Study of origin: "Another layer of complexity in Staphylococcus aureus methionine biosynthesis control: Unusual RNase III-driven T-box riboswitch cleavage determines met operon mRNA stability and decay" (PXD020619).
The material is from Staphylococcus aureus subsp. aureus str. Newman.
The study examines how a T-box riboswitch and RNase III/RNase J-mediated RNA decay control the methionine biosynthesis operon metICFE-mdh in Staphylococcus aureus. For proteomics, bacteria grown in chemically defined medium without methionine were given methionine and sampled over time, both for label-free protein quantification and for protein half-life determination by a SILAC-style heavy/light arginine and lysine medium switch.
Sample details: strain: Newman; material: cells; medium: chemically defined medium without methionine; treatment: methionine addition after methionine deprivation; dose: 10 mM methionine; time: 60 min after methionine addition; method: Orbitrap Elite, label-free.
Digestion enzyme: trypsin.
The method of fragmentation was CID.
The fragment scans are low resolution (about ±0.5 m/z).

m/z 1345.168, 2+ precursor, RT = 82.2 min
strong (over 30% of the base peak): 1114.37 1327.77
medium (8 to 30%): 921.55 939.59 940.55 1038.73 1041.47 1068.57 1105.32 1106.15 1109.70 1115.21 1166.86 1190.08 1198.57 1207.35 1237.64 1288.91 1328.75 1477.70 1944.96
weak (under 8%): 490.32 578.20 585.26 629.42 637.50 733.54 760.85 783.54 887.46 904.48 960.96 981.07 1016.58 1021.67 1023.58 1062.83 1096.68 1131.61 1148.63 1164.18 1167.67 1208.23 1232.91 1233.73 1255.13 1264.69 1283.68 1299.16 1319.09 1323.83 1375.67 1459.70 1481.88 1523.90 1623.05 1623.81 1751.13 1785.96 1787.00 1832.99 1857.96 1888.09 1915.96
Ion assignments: y5 (637.50), y9 (939.59), y10 +V (1038.73), y11 +A (1109.70), y12 +G (1166.86), y13 +A (1237.64), y16 +KQE (1623.05), y17 +Y (1785.96), y21 2+ (1114.37), y23 2+ +SV (1207.35), y24 2+ +Y (1288.91), b8 (904.48), b11 +YKQ (1323.83), b13 +EA (1523.90), b16 +GAV (1751.13), y9-H2O (921.55), y10-NH3 (1021.67), y12-H2O (1148.63), y15-NH3 (1477.70), y21-H2O 2+ (1105.32), y9 isotope (940.55)
Leading candidate: LYSVPWGTYKQEAGAVSGTGNQTFK
Match probability: 0.99
Elemental formula: C122H181N31O38; Theoretical neutral mass: 2688.3184 Da; Backbone bonds with an ion: 12 of 24; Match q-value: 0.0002; Precursor neutral mass: 2688.321 Da